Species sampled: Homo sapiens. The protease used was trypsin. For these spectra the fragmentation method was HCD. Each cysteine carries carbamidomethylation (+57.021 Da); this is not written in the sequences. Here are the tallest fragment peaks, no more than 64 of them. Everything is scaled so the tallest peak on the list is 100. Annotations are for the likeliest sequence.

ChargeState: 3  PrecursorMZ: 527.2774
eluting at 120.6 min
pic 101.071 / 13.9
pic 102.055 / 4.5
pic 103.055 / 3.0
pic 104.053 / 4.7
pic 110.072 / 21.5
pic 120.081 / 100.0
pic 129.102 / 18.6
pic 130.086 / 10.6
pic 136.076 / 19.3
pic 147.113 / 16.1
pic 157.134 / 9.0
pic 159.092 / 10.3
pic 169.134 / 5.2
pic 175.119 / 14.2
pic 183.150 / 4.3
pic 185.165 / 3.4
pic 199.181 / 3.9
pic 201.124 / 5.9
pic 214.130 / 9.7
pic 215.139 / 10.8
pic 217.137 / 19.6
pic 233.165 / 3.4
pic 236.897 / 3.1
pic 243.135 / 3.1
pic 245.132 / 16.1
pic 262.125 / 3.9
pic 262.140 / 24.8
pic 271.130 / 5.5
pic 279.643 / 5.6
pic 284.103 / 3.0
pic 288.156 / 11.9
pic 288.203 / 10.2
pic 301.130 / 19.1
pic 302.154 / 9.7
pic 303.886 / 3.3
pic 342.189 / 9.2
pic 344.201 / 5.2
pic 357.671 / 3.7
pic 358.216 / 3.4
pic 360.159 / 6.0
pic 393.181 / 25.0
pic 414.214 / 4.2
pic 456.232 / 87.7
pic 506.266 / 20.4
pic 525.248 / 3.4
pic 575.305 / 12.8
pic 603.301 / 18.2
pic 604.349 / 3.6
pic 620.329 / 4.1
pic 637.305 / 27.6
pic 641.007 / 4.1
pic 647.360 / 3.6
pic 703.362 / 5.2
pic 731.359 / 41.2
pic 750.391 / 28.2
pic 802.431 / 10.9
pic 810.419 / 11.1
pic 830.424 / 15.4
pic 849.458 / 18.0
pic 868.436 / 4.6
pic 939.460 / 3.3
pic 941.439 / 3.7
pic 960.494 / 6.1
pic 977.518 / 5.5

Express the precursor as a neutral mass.
By the relation M = (m/z − 1.00728) × 3, M is 1578.810 Da.

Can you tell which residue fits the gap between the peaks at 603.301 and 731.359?
Peak-to-peak difference 128.058; matches glutamine (Q), residue mass 128.059.

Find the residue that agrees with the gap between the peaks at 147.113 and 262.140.
The gap is 115.027, which matches asparagine (N) with deamidation, residue mass 115.027.

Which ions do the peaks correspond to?
Imm-Q at 101.071, Imm-M at 104.053, Imm-F at 120.081, y1-H2O+ at 129.102, y1-NH3+ at 130.086, y1+ at 147.113, b2+ at 214.130, int. LM-CO at 217.137, int. LM at 245.132, y2+ at 262.140, b5++ at 302.154, b3+ at 342.189, int. VLM at 344.201, b6-NH3++ at 357.671, int. LMI at 358.216, int. IMN[Deamidated] at 360.159, y3+ at 393.181, b4+ at 456.232, y4+ at 506.266, a5+ at 575.305, b5+ at 603.301, y5+ at 637.305, a6+ at 703.362, b6+ at 731.359, y6+ at 750.391, a7+ at 802.431, b7+ at 830.424, y7+ at 849.458, y8-NH3+ at 960.494, y8+ at 977.518

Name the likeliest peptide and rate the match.
RGQNFQVLMIMN[Deamidated]K
Confidence: secure, 99%

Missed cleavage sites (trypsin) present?
1 left uncut: after R1.

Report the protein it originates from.
Protein-glutamine gamma-glutamyltransferase E (TGM3, Q08188), residues 34 to 46.

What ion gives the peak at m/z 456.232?
m/z 456.232 corresponds to b4+, i.e. the first 4 residues (RGQN), charge 1+.